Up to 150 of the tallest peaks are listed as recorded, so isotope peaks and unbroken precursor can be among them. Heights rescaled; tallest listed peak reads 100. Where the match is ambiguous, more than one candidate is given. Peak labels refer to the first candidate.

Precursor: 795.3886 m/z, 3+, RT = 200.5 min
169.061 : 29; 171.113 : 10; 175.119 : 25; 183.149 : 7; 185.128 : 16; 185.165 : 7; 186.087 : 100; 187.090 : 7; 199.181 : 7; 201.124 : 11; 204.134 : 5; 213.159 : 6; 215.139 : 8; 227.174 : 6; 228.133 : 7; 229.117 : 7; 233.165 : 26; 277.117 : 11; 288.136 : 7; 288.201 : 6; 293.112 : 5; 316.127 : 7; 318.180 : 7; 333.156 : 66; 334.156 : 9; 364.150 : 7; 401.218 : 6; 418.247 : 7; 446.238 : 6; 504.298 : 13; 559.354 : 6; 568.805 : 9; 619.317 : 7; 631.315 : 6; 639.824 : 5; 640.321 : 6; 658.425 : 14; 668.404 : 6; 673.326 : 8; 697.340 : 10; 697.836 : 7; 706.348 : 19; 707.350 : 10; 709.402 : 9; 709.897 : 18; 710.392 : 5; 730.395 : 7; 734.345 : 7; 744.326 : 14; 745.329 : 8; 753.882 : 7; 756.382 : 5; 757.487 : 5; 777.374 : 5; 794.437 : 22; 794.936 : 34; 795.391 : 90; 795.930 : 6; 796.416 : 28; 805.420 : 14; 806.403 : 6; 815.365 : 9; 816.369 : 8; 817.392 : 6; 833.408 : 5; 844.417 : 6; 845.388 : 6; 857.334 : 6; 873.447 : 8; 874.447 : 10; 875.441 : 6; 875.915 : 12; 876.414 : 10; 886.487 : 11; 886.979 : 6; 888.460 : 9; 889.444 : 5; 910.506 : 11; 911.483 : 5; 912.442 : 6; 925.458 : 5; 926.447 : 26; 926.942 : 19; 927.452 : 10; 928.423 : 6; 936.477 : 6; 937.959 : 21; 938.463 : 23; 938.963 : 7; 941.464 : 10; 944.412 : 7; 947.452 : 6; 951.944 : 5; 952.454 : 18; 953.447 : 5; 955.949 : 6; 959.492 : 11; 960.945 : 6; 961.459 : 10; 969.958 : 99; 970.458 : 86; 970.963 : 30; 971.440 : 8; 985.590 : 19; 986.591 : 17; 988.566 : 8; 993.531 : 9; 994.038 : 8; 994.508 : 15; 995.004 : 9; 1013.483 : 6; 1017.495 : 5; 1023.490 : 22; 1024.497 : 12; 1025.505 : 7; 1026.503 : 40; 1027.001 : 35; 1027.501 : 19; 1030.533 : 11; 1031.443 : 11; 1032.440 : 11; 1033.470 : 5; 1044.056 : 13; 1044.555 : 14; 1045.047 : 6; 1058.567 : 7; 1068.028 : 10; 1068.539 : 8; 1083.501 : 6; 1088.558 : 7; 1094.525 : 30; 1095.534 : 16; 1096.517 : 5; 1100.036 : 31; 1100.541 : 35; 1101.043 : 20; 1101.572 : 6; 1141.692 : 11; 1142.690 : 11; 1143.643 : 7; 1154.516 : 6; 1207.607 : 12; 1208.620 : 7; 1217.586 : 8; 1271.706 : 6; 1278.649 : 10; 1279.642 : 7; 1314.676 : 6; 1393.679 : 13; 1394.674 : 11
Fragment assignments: 169.061 (b2-NH3); 175.119 (y1); 185.128 (internal-AL); 186.087 (b2); 187.090 (b2 iso1); 201.124 (internal-IS); 229.117 (internal-ID); 316.127 (b3-NH3); 333.156 (b3); 334.156 (b3 iso1); 418.247 (a4); 446.238 (b4); 619.317 (y5); 631.315 (y12-NH3²⁺); 639.824 (y12²⁺); 640.321 (y12²⁺ iso1); 697.340 (y13²⁺); 697.836 (y13²⁺ iso1); 706.348 (y6); 707.350 (y6 iso1); 753.882 (y14²⁺); 795.391 (p³⁺); 805.420 (y7); 875.915 (y16²⁺); 876.414 (y16²⁺ iso1); 888.460 (y8-CH4SO); 926.447 (y17²⁺); 926.942 (y17²⁺ iso1); 927.452 (y17²⁺ iso2); 937.959 (y18-CH4SO²⁺); 938.463 (y18-CH4SO²⁺ iso1); 938.963 (y18-CH4SO²⁺ iso2); 952.454 (y8); 959.492 (y9-CH4SO); 960.945 (y18-H2O²⁺); 969.958 (y18²⁺); 970.458 (y18²⁺ iso1); 970.963 (y18²⁺ iso2); 994.508 (y19-CH4SO²⁺); 995.004 (y19-CH4SO²⁺ iso1); 1017.495 (y19-H2O²⁺); 1023.490 (y9); 1024.497 (y9 iso1); 1025.505 (y9 iso2); 1026.503 (y19²⁺); 1027.001 (y19²⁺ iso1); 1027.501 (y19²⁺ iso2); 1030.533 (y10-CH4SO); 1068.028 (y20-CH4SO²⁺); 1068.539 (y20-CH4SO²⁺ iso1); 1094.525 (y10); 1095.534 (y10 iso1); 1096.517 (b21-H2O²⁺); 1100.036 (y20²⁺); 1100.541 (y20²⁺ iso1); 1101.043 (y20²⁺ iso2); 1207.607 (y11); 1208.620 (y11 iso1); 1278.649 (y12); 1279.642 (y12 iso1); 1393.679 (y13); 1394.674 (y13 iso1)
Possible sequences:
1. GQFISTS[Formyl]EIDALAAM[Oxidation]VSDSNKR: leaning, 75%
2. GQFIS[Formyl]TSEIDALAAM[Oxidation]VSDSNKR: doubtful, 5%

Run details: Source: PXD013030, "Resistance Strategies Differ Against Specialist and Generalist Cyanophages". Recorded for this sample: organism: Synechococcus; treatment: cyanophage infection. The peptides come from proteins digested with trypsin. Fragmentation was carried out by HCD, with Q Exactive as the instrument.